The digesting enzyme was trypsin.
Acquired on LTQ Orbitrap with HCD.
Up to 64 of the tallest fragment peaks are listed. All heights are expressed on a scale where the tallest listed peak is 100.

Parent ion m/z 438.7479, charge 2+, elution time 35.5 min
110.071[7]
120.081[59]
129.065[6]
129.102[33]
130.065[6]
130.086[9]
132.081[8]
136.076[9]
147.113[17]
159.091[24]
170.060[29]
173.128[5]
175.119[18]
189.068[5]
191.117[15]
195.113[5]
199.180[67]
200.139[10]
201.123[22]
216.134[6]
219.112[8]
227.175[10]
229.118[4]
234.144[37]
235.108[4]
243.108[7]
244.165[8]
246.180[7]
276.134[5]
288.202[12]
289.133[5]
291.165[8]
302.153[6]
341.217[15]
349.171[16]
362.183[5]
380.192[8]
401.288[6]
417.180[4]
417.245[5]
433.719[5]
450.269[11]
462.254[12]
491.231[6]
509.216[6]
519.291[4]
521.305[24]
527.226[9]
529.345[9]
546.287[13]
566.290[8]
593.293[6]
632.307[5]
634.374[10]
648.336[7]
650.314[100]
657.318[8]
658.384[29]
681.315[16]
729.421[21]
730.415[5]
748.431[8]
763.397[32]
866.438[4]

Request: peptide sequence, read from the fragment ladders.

The 2+ precursor ion, m/z 438.7479, has neutral mass 875.481 Da.

y ions: C-terminus first, starting mass water plus a proton (19.018):
y1 147.113: +128.095 = K
y2 234.144: +87.031 = S
y3 349.171: +115.027 = D
y4 462.254: +113.083 = L/I
y5 593.293: +131.039 = M
y6 650.314: +57.021 = G
y7 763.397: +113.083 = L/I
The gap from the last y ion to the whole peptide (MH+) is 113.09, which corresponds to L/I

This spectrum was matched to IIGMLDSK, which has a computed mass of 875.479 Da. Note that the steps do not separate L from I.

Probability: 99%
Peak labels:
147.113,y1
234.144,y2
349.171,y3
462.254,y4
593.293,y5
650.314,y6
763.397,y7
227.175,b2
129.102,y1-H2O
130.086,y1-NH3
216.134,y2-H2O
632.307,y6-H2O
199.180,a2
302.153,internal IGM
417.180,internal GMLD